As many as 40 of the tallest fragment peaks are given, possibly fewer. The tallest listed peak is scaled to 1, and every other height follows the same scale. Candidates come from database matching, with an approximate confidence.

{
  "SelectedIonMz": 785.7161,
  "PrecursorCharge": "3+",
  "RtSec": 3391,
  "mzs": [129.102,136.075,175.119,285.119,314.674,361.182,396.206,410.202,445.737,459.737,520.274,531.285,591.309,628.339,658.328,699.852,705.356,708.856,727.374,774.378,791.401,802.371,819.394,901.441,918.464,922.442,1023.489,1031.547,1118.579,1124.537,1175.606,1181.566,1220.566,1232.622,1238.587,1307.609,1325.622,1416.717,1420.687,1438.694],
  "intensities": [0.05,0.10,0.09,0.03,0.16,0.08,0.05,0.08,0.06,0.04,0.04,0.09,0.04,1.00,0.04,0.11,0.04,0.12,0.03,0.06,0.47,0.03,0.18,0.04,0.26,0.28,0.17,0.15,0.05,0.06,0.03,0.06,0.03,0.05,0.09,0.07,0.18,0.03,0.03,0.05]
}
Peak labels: none
Candidate: none found
Neutral mass: 2354.126 Da

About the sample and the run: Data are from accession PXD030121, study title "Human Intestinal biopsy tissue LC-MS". Derived from Homo sapiens. Recorded for this sample: material: colon biopsy tissue; clinical group: severe ulcerative colitis; treatment: none (no infliximab history). Protein digestion was performed with trypsin. Fragmentation by HCD; spectra measured on Orbitrap Exploris 480.